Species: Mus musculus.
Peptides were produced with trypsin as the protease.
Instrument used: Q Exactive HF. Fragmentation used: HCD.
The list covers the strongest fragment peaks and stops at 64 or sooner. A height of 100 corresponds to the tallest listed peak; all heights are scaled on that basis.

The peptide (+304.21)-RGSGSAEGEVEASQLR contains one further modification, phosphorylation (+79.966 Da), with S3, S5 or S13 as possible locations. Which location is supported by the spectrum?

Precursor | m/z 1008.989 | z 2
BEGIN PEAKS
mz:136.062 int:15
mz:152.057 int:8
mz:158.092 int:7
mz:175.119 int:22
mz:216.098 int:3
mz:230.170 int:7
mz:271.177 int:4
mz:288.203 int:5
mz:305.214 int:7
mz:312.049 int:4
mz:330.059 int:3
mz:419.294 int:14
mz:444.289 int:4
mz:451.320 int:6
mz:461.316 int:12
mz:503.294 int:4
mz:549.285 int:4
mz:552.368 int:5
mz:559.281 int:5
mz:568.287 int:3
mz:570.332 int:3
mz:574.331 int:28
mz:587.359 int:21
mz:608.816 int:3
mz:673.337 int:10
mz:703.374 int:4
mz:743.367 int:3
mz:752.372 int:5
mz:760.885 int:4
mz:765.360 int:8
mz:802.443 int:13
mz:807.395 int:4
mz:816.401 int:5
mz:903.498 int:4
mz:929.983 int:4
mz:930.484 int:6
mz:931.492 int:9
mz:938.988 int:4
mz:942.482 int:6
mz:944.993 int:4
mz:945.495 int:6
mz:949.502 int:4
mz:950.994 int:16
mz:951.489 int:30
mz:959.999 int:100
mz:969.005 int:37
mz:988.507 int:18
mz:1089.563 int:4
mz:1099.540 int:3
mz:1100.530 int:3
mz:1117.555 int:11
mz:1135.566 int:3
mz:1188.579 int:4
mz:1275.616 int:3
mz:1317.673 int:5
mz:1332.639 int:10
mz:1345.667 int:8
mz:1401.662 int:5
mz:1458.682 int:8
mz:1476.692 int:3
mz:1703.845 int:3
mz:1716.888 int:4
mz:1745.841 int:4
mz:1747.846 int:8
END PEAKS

Site assignment: S3 ((+304.21)-RGS(+79.97)GSAEGEVEASQLR). Supporting ion data: y12 at 1275.616 and y13 at 1332.639. Fit: S3, not S5. Evidence: y5 at 574.331, y11 at 1188.579 and y13 at 1332.639. Fits S3. Does not fit S13.

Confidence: very high
Explained peaks: 960.00 is prec-H3PO4^2+; 574.33 is y5; 175.12 is y1; 587.36 is b3-H3PO4; 988.51 is y9; 802.44 is y7; 461.32 is b1; 1117.56 is y10; 1332.64 is y13; 673.34 is b11-H3PO4^2+; 931.49 is y8; 1345.67 is b11-H3PO4; 1458.68 is y15-H3PO4; 305.21 is tag ion; 158.09 is y1-NH3; 752.37 is b13-H3PO4^2+; 559.28 is y10^2+; 288.20 is y2; 1401.66 is y14-H3PO4; 816.40 is b14-H3PO4^2+; 1188.58 is y11; 271.18 is y2-NH3; 503.29 is y4; 703.37 is y6; 1099.54 is y10-H2O; 216.10 is internal SQ; 1275.62 is y12; 608.82 is b10-H3PO4^2+; 1100.53 is y10-NH3